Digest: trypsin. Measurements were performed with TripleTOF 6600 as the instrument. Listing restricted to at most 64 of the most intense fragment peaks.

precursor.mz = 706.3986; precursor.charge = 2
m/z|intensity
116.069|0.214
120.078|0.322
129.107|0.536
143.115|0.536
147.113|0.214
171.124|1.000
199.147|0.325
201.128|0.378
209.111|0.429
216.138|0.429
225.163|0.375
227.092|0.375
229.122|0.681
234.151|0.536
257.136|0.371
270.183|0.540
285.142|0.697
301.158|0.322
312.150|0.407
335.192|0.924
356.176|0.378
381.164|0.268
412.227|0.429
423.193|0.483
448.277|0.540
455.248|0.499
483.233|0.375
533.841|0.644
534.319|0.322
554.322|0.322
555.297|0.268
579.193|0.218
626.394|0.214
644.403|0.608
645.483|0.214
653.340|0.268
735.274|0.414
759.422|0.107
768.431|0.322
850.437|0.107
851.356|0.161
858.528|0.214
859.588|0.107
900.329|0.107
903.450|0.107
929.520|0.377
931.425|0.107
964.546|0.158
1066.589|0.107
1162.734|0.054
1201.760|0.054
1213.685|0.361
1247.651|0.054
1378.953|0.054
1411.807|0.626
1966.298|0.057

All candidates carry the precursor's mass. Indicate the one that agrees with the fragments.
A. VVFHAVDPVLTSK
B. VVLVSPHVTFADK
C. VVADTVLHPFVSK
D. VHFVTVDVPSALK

Candidate A: VVFHAVDPVLTSK. Match counts for b and y ions: 13 for A, 3 for B, 5 for C and 2 for D.

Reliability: confident, 99%
Assignments: 120.078 is immonium F; 147.113 is y1; 199.147 is b2; 216.138 is y2-H2O; 234.151 is y2; 335.192 is y3; 356.176 is internal FHA; 448.277 is y4; 455.248 is internal VFHA; 554.322 is b5; 626.394 is y6-H2O; 644.403 is y6; 759.422 is y7; 768.431 is b7; 858.528 is y8; 929.520 is y9; 964.546 is b9; 1066.589 is y10; 1213.685 is y11; 1247.651 is b12-H2O; 1411.807 is precursor